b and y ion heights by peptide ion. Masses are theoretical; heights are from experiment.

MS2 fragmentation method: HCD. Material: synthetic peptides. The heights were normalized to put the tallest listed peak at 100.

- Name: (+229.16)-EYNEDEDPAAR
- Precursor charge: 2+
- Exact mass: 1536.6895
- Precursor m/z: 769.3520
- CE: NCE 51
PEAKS
- 175.119[73] "y1+"
- 246.156[9] "y2+"
- 317.193[4] "y3+"
- 359.213[44] "b1+"
- 414.246[100] "y4+"
- 522.276[13] "b2+"
- 636.319[13] "b3+"
- 765.362[5] "b4+"
- 880.389[10] "b5+"
- 1009.431[1] "b6+"
- 1124.458[2] "b7+"

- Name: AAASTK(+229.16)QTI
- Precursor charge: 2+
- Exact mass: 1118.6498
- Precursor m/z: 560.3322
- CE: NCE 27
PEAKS
- 132.102[16] "y1+"
- 143.081[58] "b2+"
- 214.119[56] "b3+"
- 233.150[40] "y2+"
- 301.151[19] "b4+"
- 361.208[31] "y3+"
- 444.261[36] "b7++"
- 453.777[45] "y6++"
- 489.295[29] "y7++"
- 494.785[100] "b8++"
- 718.466[41] "y4+"
- 759.456[95] "b6+"
- 819.514[51] "y5+"
- 887.515[29] "b7+"
- 906.546[56] "y6+"
- 977.583[26] "y7+"

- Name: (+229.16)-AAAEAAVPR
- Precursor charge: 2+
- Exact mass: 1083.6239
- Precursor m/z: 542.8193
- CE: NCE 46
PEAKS
- 175.119[41] "y1+"
- 257.161[3] "y5++"
- 272.172[47] "y2+"
- 301.207[28] "b1+"
- 371.240[6] "y3+"
- 372.244[25] "b2+"
- 442.277[6] "y4+"
- 443.282[27] "b3+"
- 513.314[28] "y5+"
- 572.324[81] "b4+"
- 642.357[8] "y6+"
- 643.361[100] "b5+"
- 713.394[9] "y7+"
- 714.398[61] "b6+"
- 784.431[10] "y8+"
- 813.467[4] "b7+"

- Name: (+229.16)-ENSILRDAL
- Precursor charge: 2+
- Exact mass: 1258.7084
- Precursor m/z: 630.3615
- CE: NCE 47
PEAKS
- 132.102[13] "y1+"
- 203.139[5] "y2+"
- 359.213[30] "b1+"
- 471.782[6] "b6++"
- 473.256[35] "b2+"
- 474.267[17] "y4+"
- 529.296[7] "b7++"
- 560.288[100] "b3+"
- 587.351[7] "y5+"
- 673.372[38] "b4+"
- 700.435[2] "y6+"
- 786.456[10] "b5+"
- 787.467[10] "y7+"
- 901.510[7] "y8+"

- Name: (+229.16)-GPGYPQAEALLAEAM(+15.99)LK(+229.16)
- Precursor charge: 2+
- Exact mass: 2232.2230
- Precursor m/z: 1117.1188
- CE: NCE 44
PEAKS
- 287.192[68] "b1+"
- 376.276[71] "y1+"
- 384.244[10] "b2+"
- 441.266[77] "b3+"
- 489.360[28] "y2+"
- 604.329[100] "b4+"
- 701.382[3] "b5+"
- 829.441[33] "b6+"
- 900.478[18] "b7+"
- 1029.520[32] "b8+"
- 1100.557[29] "b9+"
- 1213.641[16] "b10+"
- 1326.725[8] "b11+"
- 1397.763[4] "b12+"
- 1526.805[2] "b13+"

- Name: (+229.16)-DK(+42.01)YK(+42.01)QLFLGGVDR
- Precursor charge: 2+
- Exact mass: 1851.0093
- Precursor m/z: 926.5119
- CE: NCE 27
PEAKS
- 175.119[100] "y1+"
- 290.146[7] "y2+"
- 345.197[49] "b1+"
- 389.214[3] "y3+"
- 446.236[8] "y4+"
- 503.257[36] "y5+"
- 515.303[27] "b2+"
- 545.311[19] "b6++"
- 616.341[20] "y6+"
- 618.845[14] "b7++"
- 678.366[22] "b3+"
- 732.408[5] "b10++"
- 754.417[4] "y12++"
- 763.410[27] "y7+"
- 848.472[31] "b4+"
- 876.494[23] "y8+"
- 976.530[29] "b5+"
- 1004.552[20] "y9+"
- 1089.614[28] "b6+"
- 1174.658[14] "y10+"
- 1236.683[20] "b7+"
- 1337.721[17] "y11+"
- 1349.767[23] "b8+"
- 1406.788[4] "b9+"
- 1507.827[19] "y12+"
- 1677.905[27] "b12+"

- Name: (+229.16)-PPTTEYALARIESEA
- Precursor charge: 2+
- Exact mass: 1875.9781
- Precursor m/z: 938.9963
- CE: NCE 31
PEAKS
- 219.098[2] "y2+"
- 306.130[7] "y3+"
- 327.223[12] "b1+"
- 435.172[3] "y4+"
- 525.323[12] "b3+"
- 548.256[4] "y5+"
- 626.371[12] "b4+"
- 665.372[49] "b10++"
- 704.357[10] "y6+"
- 721.914[11] "b11++"
- 755.414[38] "b5+"
- 775.394[11] "y7+"
- 786.435[87] "b12++"
- 829.951[17] "b13++"
- 888.479[9] "y8+"
- 894.472[100] "b14++"
- 918.477[20] "b6+"
- 959.516[13] "y9+"
- 989.514[38] "b7+"
- 1102.598[21] "b8+"
- 1122.579[27] "y10+"
- 1173.635[13] "b9+"
- 1251.622[8] "y11+"
- 1352.669[10] "y12+"
- 1453.717[6] "y13+"
- 1550.770[42] "y14+"

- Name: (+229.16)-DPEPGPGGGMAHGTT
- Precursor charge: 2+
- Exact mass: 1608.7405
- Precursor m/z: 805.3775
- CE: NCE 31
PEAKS
- 345.197[100] "b1+"
- 415.194[52] "y4+"
- 442.250[3] "b2+"
- 486.231[14] "y5+"
- 520.235[3] "y12++"
- 571.292[80] "b3+"
- 617.271[2] "y6+"
- 666.814[79] "b12++"
- 668.345[4] "b4+"
- 674.293[5] "y7+"
- 695.325[73] "b13++"
- 725.367[20] "b5+"
- 731.314[4] "y8+"
- 745.848[60] "b14++"
- 788.336[3] "y9+"
- 822.419[2] "b6+"
- 879.441[7] "b7+"
- 885.388[10] "y10+"
- 936.462[7] "b8+"
- 942.410[4] "y11+"
- 993.484[15] "b9+"
- 1039.463[37] "y12+"
- 1124.524[31] "b10+"
- 1195.562[74] "b11+"
- 1265.558[22] "y14+"
- 1332.620[1] "b12+"

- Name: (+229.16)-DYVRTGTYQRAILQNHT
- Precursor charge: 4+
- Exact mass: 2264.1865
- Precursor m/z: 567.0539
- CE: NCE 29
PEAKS
- 120.066[5] "y1+"
- 257.124[10] "y2+"
- 345.197[10] "b1+"
- 371.167[2] "y3+"
- 382.219[6] "b4++"
- 490.595[8] "b10+++"
- 508.260[6] "b2+"
- 511.777[2] "b7++"
- 514.274[2] "b11+++"
- 551.969[6] "b12+++"
- 589.663[9] "b13+++"
- 593.309[5] "b8++"
- 607.329[3] "b3+"
- 612.310[3] "y5+"
- 632.349[26] "b14+++"
- 641.006[5] "y16+++"
- 657.338[2] "b9++"
- 670.364[100] "b15+++"
- 701.365[2] "y12++"
- 716.050[5] "b16+++"
- 751.889[2] "y13++"
- 796.431[1] "y7+"
- 948.020[1] "b14++"
- 1005.042[1] "b15++"

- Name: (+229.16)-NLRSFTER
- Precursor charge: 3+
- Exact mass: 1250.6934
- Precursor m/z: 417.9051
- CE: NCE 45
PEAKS
- 175.119[94] "y1+"
- 304.162[14] "y2+"
- 307.203[20] "b3++"
- 344.213[100] "b1+"
- 350.719[8] "b4++"
- 405.209[24] "y3+"
- 424.253[3] "b5++"
- 454.751[2] "y7++"
- 457.297[29] "b2+"
- 552.278[14] "y4+"
- 639.310[32] "y5+"

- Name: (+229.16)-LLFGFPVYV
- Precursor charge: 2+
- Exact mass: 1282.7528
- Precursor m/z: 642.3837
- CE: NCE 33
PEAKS
- 118.086[2] "y1+"
- 281.150[45] "y2+"
- 343.254[10] "b1+"
- 456.338[15] "b2+"
- 477.271[7] "y4+"
- 603.407[10] "b3+"
- 624.339[1] "y5+"
- 660.428[41] "b4+"
- 807.497[100] "b5+"
- 904.549[7] "b6+"
- 1003.618[43] "b7+"
- 1166.681[1] "b8+"